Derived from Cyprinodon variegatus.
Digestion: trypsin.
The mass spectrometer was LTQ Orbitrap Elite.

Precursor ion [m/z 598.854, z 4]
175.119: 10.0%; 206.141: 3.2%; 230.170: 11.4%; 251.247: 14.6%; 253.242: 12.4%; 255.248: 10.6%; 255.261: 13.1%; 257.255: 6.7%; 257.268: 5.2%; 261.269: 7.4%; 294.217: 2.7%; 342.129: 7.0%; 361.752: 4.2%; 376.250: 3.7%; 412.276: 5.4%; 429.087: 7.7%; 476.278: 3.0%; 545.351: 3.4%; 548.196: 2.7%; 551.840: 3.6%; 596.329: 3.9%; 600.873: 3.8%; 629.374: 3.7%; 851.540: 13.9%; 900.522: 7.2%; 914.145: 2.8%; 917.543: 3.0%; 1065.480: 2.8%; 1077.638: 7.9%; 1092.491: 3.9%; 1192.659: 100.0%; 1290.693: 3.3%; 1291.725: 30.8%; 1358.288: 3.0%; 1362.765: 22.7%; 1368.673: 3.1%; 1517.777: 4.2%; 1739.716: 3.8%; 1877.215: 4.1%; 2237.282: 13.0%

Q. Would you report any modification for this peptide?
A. Yes, a TMT 6/10/11-plex tag on the N-terminus and a TMT 6/10/11-plex tag on K1.

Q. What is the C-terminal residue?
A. Arginine, i.e. R.

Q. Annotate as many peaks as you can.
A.
  175.119 y1+ +R
  545.351 y4+ +TLR
  917.543 y8+
  600.873 y11++ +VAI
  294.217 b1++ +(tmt)-K(tmt)
  851.540 b3+ +YT
  1077.638 b5+ +PE
  1192.659 b6+ +D
  1291.725 b7+ +V
  1362.765 b8+ +A
  629.374 y5-NH3+
  900.522 y8-NH3+
  342.129 PED internal
  230.170 tag ion

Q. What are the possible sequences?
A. {"(tmt)-K(tmt)YTPEDVAIATVTTLRR": "99%"}

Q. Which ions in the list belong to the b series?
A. b1, b3, b5, b6, b7 and b8.

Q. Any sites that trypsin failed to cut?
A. 2 found, after K1 and R16.